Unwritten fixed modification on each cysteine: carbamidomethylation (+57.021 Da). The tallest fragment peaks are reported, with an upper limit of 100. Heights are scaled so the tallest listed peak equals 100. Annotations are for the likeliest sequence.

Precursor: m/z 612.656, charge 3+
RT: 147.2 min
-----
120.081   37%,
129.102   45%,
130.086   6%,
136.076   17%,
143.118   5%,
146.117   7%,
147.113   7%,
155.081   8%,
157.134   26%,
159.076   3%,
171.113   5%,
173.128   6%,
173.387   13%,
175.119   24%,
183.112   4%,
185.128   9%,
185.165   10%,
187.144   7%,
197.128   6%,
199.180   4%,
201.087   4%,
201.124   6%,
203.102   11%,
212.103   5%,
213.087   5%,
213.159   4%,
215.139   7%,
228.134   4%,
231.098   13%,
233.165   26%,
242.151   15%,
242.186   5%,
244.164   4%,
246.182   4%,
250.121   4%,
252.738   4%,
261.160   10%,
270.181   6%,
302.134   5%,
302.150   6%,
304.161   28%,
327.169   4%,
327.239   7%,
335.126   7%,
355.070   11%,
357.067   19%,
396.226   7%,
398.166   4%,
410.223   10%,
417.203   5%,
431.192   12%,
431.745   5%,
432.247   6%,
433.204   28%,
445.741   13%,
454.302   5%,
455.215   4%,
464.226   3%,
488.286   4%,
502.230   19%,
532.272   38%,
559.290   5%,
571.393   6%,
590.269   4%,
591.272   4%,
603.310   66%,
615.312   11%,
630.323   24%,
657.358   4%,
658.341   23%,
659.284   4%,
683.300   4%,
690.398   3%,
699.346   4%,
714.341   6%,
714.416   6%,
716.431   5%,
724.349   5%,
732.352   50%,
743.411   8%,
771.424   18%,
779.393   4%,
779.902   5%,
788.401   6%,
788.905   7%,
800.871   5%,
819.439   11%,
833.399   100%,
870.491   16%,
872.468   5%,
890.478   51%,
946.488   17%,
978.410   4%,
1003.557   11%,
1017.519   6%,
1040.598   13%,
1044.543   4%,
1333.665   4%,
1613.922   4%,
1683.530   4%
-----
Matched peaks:
120.08,imm. F
143.12,internal-AV-CO
155.08,internal-PG
157.13,internal-AI-CO
171.11,internal-AV
175.12,y1
185.13,internal-AI
187.14,internal-IT-CO
197.13,internal-IT-H2O
201.09,internal-EA
203.10,internal-TE-CO
213.09,internal-TE-H2O
215.14,internal-IT
231.10,internal-TE
233.17,a2
242.19,internal-LK
261.16,b2
302.13,internal-TEA
302.15,internal-PGF
304.16,y2
410.22,b7(2+)
417.20,y7(2+)
431.19,internal-PGFE
433.20,y3
445.74,b8(2+)
502.23,internal-PGFEA
532.27,y4
603.31,y5
615.31,internal-PGFEAI
690.40,b6
714.34,y6-H2O
732.35,y6
779.39,y14-H2O(2+)
788.40,y14(2+)
788.91,y14(2+) M+1
819.44,b7
833.40,y7
872.47,b8-H2O
890.48,b8
946.49,y8
1003.56,b9
1017.52,y9
Ranking:
1. FLKPGFEAITEAVEER (confidence 99%)
Formula: C84H130N20O26 | Calculated mass: 1834.9465 Da | Bonds covered: 11 of 15 | Measured neutral mass: 1834.946 Da

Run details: Fecal microbes isolated by differential centrifugation; triflic acid protein extraction, reduction, alkylation, trypsin digestion (or FP-probe streptavidin enrichment); C18 desalting; 4 h nano C18 gradient; Orbitrap Fusion DDA, MS1 120K, MS2 30K. The sample: organism: human gut microbiota; material: fecal microbes (stool). The digesting enzyme was trypsin. Fragment spectra were generated by HCD and measured on Orbitrap Fusion.